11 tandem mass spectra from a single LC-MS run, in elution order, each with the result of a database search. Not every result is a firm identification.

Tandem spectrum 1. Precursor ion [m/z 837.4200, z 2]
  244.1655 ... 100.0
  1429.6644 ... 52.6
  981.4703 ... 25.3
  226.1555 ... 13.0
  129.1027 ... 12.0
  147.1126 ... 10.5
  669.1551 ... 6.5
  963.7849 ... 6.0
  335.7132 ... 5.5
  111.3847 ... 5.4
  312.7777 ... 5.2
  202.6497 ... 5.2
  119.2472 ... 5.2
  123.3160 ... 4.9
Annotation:
  147.1126 y1+ +K
  244.1655 y2+ +P
  1429.6644 b11+
  129.1027 y1-H2O+
  226.1555 y2-H2O+
Best hit: KTHM[Oxidation]QFHYKPDPK isolated at M+1 (prob. 60%)

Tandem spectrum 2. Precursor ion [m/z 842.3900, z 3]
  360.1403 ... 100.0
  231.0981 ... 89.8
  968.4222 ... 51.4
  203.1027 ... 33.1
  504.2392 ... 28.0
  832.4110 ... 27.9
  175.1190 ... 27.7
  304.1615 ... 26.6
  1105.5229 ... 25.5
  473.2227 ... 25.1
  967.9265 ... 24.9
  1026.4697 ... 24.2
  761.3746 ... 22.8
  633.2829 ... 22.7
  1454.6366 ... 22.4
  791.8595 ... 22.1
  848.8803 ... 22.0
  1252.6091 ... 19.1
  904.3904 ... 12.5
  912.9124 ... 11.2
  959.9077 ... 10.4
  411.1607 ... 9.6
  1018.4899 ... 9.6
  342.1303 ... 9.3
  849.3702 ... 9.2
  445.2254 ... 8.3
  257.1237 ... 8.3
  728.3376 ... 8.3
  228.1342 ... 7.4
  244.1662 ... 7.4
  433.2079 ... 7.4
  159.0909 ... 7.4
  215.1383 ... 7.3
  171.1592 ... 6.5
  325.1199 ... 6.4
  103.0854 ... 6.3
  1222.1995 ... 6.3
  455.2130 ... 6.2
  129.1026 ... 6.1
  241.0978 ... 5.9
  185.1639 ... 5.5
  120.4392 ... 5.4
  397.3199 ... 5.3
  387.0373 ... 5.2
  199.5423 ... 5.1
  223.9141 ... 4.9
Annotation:
  175.1190 y1+ +R
  304.1615 y2+ +E
  433.2079 y3+ +E
  504.2392 y4+ +A
  633.2829 y5+ +E
  761.3746 y6+ +K
  832.4110 y7+ +A
  1018.4899 y8+ +W
  1105.5229 y9+ +S
  1252.6091 y10+ +F
  1454.6366 y12+ +SD
  791.8595 y14++ +GA
  848.8803 y15++ +N
  912.9124 y16++ +Q
  1026.4697 y18++ +VQ
  231.0981 b2+ +TE
  360.1403 b3+ +E
  473.2227 b4+ +I
  904.3904 y16-NH3++
  967.9265 y17-H2O++
  968.4222 y17-NH3++
  342.1303 b3-H2O+
  455.2130 b4-H2O+
  203.1027 a2+
  445.2254 a4+
  228.1342 int(VQ)
  257.1237 int(QQ)
  159.0909 W immonium
Best hit: TEEIVQQNGASDFSWAKEAEER isolated at M+1 (prob. 98%)
Calculated mass: 2523.1514 Da
Bond coverage: 17 of 21
Organism: Homo sapiens
Residues whose order the peaks leave open: T1-E2, V5-Q6, G9-A10, S11-D12

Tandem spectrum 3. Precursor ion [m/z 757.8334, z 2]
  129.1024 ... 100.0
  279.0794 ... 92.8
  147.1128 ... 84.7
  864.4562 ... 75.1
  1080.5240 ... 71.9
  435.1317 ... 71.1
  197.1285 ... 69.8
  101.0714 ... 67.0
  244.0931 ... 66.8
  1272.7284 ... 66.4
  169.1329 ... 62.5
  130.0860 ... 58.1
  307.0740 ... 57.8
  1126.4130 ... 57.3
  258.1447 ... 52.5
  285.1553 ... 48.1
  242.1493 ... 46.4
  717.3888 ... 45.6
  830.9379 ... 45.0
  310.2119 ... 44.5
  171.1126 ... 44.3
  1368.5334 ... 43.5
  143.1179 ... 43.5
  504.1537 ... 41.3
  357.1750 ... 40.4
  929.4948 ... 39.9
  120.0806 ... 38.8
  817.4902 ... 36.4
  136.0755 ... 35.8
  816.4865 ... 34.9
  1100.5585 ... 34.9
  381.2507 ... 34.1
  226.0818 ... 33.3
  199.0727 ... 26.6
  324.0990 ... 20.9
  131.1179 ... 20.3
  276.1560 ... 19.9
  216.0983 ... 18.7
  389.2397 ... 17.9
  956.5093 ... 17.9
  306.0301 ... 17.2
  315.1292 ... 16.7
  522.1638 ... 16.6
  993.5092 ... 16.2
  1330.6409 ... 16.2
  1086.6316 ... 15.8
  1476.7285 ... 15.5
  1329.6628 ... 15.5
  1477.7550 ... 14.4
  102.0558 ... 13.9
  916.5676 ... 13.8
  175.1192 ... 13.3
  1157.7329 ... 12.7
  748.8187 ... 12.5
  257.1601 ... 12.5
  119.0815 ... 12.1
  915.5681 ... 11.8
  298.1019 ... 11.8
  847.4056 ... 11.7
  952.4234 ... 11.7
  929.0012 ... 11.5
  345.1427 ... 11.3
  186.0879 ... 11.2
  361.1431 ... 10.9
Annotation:
  147.1128 y1+ +K
  276.1560 y2+ +E
  389.2397 y3+ +L
  717.3888 y6+ +GRD
  864.4562 y7+ +F
  993.5092 y8+ +E
  1080.5240 y9+ +S
  307.0740 b2+ +C[Pyro-carbamidomethyl]Y
  435.1317 b3+ +Q
  522.1638 b4+ +S
  1126.4130 b9+
  1368.5334 b11+ +LE
  129.1024 y1-H2O+
  130.0860 y1-NH3+
  258.1447 y2-H2O+
  504.1537 b4-H2O+
  279.0794 a2+
  748.8187 precursor-H2O++
  216.0983 int(QS)
  345.1427 int(QSE)
  101.0714 Q immonium
  102.0558 E immonium
  120.0806 F immonium
  136.0755 Y immonium
Best hit: C[Pyro-carbamidomethyl]YQSEFGRDLEK (prob. 75%)

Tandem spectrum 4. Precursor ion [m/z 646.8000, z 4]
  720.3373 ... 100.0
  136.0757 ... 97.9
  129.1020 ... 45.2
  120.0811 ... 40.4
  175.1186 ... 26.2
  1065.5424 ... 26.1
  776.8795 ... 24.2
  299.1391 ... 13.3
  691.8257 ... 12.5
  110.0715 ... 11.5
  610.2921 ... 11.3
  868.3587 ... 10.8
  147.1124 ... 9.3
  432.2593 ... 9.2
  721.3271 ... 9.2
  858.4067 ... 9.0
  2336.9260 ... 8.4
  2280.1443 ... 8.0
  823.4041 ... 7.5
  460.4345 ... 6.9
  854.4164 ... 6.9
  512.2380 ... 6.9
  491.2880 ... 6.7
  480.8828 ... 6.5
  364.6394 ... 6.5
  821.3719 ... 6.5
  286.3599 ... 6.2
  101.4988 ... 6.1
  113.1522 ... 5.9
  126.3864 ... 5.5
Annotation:
  175.1186 y1+ +R
  432.2593 y4+ +SVA
  610.2921 y10++
  691.8257 y11++ +Y
  720.3373 y12++ +G
  776.8795 y13++ +L
  858.4067 y14++ +Y
  868.3587 b7+
  110.0715 H immonium
  120.0811 F immonium
  136.0757 Y immonium
Best hit: FSHDAYFYLGYQEQMRDSVAR isolated at M+1 (prob. 90%)
Calculated mass: 2582.1649 Da
Bond coverage: 7 of 20
Organism: Homo sapiens
Residues whose order the peaks leave open: F1-F7, Q12-D17, S18-A20

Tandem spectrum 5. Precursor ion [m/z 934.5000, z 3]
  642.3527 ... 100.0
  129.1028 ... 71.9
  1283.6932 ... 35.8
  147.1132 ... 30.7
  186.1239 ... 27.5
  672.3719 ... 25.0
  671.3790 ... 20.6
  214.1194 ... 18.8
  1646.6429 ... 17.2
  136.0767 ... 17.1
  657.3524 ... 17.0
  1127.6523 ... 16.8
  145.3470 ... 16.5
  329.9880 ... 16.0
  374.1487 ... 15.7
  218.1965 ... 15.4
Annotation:
  147.1132 y1+ +K
  1283.6932 y12+
  642.3527 y12++
  214.1194 b2+ +NV
  374.1487 b3+ +C[Carbamidomethyl]
  129.1028 y1-H2O+
  186.1239 a2+
Best hit: NVC[Carbamidomethyl]LMTDKNLSKLPPVQVAMDSLVK isolated at M+1 (prob. 55%)

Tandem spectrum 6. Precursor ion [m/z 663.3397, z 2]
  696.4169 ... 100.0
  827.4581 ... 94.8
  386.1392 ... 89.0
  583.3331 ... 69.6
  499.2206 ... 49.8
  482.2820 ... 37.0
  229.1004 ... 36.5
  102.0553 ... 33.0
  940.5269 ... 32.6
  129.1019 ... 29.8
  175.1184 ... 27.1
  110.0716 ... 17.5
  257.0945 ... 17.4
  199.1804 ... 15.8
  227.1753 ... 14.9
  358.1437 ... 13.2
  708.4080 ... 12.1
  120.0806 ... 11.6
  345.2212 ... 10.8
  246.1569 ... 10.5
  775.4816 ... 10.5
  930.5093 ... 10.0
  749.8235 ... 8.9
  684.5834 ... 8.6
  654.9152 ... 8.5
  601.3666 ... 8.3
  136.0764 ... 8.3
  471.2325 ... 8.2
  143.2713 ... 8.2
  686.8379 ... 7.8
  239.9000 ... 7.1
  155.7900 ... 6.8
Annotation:
  175.1184 y1+ +R
  246.1569 y2+ +A
  345.2212 y3+ +V
  482.2820 y4+ +H
  583.3331 y5+ +T
  696.4169 y6+ +L
  827.4581 y7+ +M
  940.5269 y8+ +L
  257.0945 b2+ +C[Pyro-carbamidomethyl]L
  386.1392 b3+ +E
  499.2206 b4+ +L
  229.1004 a2+
  358.1437 a3+
  102.0553 E immonium
  110.0716 H immonium
Best hit: C[Pyro-carbamidomethyl]LELMLTHVAR (prob. 75%)

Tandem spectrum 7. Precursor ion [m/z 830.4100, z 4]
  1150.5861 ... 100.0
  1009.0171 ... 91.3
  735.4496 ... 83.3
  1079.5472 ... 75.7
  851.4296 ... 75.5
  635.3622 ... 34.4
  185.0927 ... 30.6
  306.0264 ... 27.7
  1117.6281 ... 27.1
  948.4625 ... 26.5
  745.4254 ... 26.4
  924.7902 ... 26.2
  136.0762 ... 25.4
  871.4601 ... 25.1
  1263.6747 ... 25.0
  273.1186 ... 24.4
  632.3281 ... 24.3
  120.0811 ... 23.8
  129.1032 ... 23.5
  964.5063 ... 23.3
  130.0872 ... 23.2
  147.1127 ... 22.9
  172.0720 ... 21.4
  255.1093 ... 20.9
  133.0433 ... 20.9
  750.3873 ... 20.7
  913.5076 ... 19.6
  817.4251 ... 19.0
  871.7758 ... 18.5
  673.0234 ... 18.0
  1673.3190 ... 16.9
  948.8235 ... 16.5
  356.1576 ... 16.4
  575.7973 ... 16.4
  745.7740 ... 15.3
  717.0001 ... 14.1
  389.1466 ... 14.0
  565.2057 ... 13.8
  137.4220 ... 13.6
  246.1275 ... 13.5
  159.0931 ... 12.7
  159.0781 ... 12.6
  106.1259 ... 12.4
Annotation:
  635.3622 y5+
  750.3873 y6+ +D
  851.4296 y7+ +T
  964.5063 y8+ +I
  1079.5472 y9+ +D
  1150.5861 y10+ +A
  575.7973 y10++
  1263.6747 y11+ +L
  632.3281 y11++
  745.4254 y13++ +LL
  1009.0171 y18++
  673.0234 y18+++
  871.4601 y23+++
  924.7902 y24+++ +C[Carbamidomethyl]
  948.4625 y25+++ +A
  172.0720 b2+ +NG
  273.1186 b3+ +T
  255.1093 b3-H2O+
  356.1576 b4-H2O+
  159.0781 int(GT)
  120.0811 F immonium
  133.0433 C(cam) immonium
  136.0762 Y immonium
Best hit: NGTTTAC[Carbamidomethyl]YFATIHTDSSLLLADITDKFGQR isolated at M+1 (prob. 90%)
Calculated mass: 3316.6034 Da
Bond coverage: 14 of 29
Organism: Homo sapiens
Residues whose order the peaks leave open: N1-G2, Y8-I12, H13-S17, K26-R30

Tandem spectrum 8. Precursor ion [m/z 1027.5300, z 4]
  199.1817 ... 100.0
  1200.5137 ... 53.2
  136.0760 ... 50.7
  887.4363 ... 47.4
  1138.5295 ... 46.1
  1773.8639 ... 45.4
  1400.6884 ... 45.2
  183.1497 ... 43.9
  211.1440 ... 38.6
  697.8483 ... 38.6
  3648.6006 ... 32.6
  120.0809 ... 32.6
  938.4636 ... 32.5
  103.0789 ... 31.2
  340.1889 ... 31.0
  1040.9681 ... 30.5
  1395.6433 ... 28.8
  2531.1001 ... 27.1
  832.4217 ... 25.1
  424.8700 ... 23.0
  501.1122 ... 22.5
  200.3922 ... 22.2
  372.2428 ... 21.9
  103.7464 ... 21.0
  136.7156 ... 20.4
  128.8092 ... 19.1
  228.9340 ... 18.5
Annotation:
  938.4636 y8+
  1138.5295 y10+ +AE
  1400.6884 y12+ +YV
  1773.8639 y15+ +PLY
  887.4363 y15++
  199.1817 a2+
  183.1497 int(LP-CO)
  211.1440 int(LP)
  340.1889 int(PLE)
  120.0809 F immonium
  136.0760 Y immonium
Best hit: LLPLELEKTAIQNYTVTEFQPLYYVAESFNDAKEK isolated at M+2 (prob. 30%) / LLPLELEKTAIQN[Deamidated]YTVTEFQPLYYVAESFNDAKEK isolated at M+1 (prob. 20%) / LLPLELEKTAIQ[Deamidated]NYTVTEFQPLYYVAESFNDAKEK isolated at M+1 (prob. 5%)
Deamidation and a 13C precursor both add about 1 Da.

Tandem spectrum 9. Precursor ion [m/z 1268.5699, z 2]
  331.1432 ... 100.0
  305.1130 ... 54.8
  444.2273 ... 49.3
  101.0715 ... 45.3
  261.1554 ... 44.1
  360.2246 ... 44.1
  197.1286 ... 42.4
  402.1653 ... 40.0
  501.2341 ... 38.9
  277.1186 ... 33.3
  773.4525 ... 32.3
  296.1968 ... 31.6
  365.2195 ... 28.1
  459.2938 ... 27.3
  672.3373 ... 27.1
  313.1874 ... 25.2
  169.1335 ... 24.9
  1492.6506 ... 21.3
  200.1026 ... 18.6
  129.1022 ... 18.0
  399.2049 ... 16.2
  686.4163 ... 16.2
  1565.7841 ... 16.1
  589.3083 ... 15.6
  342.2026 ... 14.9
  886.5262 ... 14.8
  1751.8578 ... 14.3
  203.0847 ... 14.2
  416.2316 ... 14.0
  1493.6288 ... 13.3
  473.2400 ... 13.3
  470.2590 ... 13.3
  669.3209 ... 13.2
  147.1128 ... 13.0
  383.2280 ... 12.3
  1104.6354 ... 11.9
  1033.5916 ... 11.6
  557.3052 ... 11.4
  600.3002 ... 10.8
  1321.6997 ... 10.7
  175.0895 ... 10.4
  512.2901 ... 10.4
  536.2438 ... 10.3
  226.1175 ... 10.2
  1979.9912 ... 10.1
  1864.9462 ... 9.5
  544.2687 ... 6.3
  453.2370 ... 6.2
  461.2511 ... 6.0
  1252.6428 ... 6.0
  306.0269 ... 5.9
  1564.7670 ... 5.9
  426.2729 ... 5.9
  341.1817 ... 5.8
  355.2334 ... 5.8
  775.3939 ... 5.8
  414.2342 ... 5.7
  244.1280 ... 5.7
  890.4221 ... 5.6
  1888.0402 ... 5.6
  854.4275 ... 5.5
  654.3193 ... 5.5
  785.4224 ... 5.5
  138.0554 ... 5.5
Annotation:
  147.1128 y1+ +K
  461.2511 y3+ +WQ
  589.3083 y5+ +GA
  775.3939 y6+ +W
  890.4221 y7+ +D
  1492.6506 y12+
  305.1130 b2+ +[Delta:H(2)C(2)]-DY
  402.1653 b3+ +P
  501.2341 b4+ +V
  600.3002 b5+ +V
  129.1022 y1-H2O+
  444.2273 y3-NH3+
  669.3209 b6-H2O+
  277.1186 a2+
  473.2400 a4+
  296.1968 int(PVV)
  383.2280 int(PVVS)
  101.0715 Q immonium
Best hit: [Delta:H(2)C(2)]-DYPVVSIEDPFDQDDWGAWQK (prob. 90%)
Calculated mass: 2535.1230 Da
Mass error: +0.9 ppm
Bond coverage: 10 of 20
Organism: Homo sapiens
Residues whose order the peaks leave open: D1-Y2, S6-D9, P10-D14, G17-A18, W19-Q20

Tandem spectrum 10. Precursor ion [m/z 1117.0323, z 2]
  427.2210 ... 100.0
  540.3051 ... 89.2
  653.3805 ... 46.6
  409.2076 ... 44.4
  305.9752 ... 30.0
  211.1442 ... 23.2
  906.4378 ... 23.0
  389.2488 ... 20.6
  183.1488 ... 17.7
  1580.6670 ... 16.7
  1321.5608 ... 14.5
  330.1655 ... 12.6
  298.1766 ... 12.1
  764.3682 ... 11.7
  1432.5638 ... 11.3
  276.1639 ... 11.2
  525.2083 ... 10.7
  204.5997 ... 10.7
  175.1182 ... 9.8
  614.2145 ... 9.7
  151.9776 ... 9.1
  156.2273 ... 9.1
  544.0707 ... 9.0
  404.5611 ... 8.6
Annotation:
  175.1182 y1+ +R
  276.1639 y2+ +T
  389.2488 y3+ +L
  764.3682 y6+ +MED
  906.4378 y8+ +AA
  1321.5608 y11+ +NWD
  1580.6670 y13+ +MQ
  211.1442 b2+ +[Delta:H(2)C(2)]-LA
  298.1766 b3+ +S
  427.2210 b4+ +E
  540.3051 b5+ +I
  653.3805 b6+ +L
  409.2076 b4-H2O+
  183.1488 a2+
  330.1655 int(SEI)
Best hit: [Delta:H(2)C(2)]-LASEILMQNWDAAMEDLTR (prob. 90%)
Calculated mass: 2232.0555 Da
Mass error: -2.4 ppm
Bond coverage: 11 of 18
Organism: Homo sapiens
Residues whose order the peaks leave open: L1-A2, M7-Q8, N9-D11, M14-D16

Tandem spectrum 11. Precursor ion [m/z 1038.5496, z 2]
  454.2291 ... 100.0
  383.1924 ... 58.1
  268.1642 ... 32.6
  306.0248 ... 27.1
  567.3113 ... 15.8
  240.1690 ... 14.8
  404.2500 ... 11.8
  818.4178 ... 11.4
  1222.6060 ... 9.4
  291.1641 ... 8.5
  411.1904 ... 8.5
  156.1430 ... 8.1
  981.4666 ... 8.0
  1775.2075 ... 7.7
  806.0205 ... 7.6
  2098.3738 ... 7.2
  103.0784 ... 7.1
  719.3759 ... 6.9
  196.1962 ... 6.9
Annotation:
  291.1641 y3+ +SGK
  404.2500 y4+ +L
  818.4178 y8+
  268.1642 b2+ +[Delta:H(2)C(2)]-IQ
  383.1924 b3+ +D
  454.2291 b4+ +A
  567.3113 b5+ +L
  240.1690 a2+
Best hit: [Delta:H(2)C(2)]-IQDALSTVLQYAEDVLSGK (prob. 40%)

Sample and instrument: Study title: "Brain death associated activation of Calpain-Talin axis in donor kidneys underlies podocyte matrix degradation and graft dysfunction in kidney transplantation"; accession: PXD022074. Sample source (organism): Homo sapiens. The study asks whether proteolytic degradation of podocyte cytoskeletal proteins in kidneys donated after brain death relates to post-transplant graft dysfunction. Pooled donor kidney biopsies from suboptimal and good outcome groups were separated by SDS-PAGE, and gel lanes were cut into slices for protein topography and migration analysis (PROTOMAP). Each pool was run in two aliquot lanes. Sample details: run type: fraction series; material: kidney cortex biopsy, pooled; fraction: gel slice 14. Protein cleavage by trypsin. Run on Q Exactive HF.